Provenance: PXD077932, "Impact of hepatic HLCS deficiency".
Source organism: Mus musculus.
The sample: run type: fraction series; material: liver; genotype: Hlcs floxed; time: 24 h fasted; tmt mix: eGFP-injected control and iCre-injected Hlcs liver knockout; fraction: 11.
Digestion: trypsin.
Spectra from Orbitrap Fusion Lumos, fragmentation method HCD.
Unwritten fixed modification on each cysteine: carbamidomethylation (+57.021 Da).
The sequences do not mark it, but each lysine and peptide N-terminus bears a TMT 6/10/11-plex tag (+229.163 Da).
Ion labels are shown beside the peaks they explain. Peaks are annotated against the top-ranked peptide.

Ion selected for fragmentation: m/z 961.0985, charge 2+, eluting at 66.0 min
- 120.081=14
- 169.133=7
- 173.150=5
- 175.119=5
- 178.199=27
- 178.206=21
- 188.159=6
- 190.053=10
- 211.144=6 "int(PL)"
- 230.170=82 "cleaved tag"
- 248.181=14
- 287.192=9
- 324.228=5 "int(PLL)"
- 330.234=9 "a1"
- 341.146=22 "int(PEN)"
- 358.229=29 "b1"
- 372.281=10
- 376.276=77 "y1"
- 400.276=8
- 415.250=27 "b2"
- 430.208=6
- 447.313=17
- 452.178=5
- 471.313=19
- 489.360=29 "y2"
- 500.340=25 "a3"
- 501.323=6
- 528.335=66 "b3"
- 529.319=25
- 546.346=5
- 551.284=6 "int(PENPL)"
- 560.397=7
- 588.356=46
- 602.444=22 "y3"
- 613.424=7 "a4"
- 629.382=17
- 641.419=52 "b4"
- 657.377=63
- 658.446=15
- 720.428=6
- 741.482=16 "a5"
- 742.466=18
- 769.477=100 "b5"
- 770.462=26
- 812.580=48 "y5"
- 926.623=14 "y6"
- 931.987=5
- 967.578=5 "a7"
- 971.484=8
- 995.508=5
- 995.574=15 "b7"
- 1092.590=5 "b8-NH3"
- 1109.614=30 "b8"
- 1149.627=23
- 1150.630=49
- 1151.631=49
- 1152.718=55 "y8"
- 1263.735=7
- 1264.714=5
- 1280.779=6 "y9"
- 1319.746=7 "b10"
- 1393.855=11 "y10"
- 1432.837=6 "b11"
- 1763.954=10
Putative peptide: QGLLQPENPLLLK
Confidence in the match: 99%
Mods: only the fixed ones
Monoisotopic mass: 1920.1814 Da
Mass error: +0.6 ppm
Share of listed intensity explained: 57%
Backbone bonds with an ion: 10 of 12
From protein: Cytochrome P450 3A13 (Cyp3a13, Q64464)
Location: 480-492
Organism: Mus musculus
Neutral mass: 1920.182 Da
Order not shown by the fragments: P6-E7, P9-L10
Further peaks fit a co-eluting peptide: GLEQIPGFQCLAK (2+, m/z 960.04): b2 (400.276); y2 (447.313); b3 (529.319); y3 (560.397); b4 (657.377); y4 (720.428); b5 (770.462); y8 (1149.627)